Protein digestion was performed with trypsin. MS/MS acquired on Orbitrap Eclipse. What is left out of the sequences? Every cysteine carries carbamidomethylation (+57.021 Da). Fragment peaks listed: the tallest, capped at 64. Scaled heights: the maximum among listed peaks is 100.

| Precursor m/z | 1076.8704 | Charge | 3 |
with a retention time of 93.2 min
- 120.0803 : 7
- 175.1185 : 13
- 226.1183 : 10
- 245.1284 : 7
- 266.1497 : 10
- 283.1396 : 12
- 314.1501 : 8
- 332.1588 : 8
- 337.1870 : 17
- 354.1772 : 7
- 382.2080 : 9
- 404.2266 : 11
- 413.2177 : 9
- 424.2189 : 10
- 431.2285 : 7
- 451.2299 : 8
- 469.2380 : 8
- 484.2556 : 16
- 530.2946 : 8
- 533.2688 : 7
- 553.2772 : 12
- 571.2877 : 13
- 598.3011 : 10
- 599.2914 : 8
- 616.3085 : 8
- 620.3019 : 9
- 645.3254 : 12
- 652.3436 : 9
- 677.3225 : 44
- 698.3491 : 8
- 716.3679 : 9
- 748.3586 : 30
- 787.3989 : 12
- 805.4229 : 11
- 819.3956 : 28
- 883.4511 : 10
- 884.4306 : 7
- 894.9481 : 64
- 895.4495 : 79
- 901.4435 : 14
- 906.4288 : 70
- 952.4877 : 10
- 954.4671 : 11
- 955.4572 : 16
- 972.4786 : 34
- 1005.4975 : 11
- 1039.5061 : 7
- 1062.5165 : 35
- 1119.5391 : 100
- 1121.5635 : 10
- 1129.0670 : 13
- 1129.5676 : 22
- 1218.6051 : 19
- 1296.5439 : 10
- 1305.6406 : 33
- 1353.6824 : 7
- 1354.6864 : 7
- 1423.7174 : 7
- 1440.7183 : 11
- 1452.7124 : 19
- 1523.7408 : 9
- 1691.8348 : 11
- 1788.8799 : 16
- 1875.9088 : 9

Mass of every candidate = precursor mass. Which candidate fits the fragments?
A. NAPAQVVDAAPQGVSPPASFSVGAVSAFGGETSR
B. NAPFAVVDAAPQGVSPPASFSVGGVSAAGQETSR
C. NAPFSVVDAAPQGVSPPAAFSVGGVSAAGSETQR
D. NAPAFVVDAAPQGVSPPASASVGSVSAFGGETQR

NAPFSVVDAAPQGVSPPAAFSVGGVSAAGSETQR, choice C. Matched ions (b and y): 4 for A, 13 for B, 26 for C and 6 for D.

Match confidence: very strong
Fragment annotation: {"1119.54": "y12", "895.45": "y19++ M+1", "906.43": "y9", "894.95": "y19++", "677.32": "y6", "1062.52": "y11", "972.48": "b10", "1305.64": "y14", "748.36": "y7", "819.40": "y8", "1129.57": "y24++ M+1", "1452.71": "y15", "1218.61": "y13", "337.19": "int. PPAA", "1788.88": "y19", "955.46": "b10-NH3", "484.26": "int. PPAAF", "901.44": "b9", "1129.07": "y24++", "175.12": "y1", "571.29": "int. PPAAFS", "283.14": "b3", "645.33": "int. PFSVVD", "404.23": "y3", "1691.83": "y18", "1005.50": "y10", "1440.72": "b15", "954.47": "b10-H2O", "598.30": "b6-H2O", "226.12": "int. PQ", "266.15": "int. PPA", "382.21": "int. PQGV", "620.30": "y5", "1875.91": "y20", "1523.74": "y16", "616.31": "b6", "530.29": "int. PFSVV", "332.16": "int. PFS", "698.35": "b7-NH3", "469.24": "int. PQGVS", "314.15": "int. PFS-H2O", "120.08": "imm. F", "533.27": "y4", "1354.69": "b14 M+1", "431.23": "int. PFSV", "1353.68": "b14", "354.18": "int. APQG", "245.13": "int. PF"}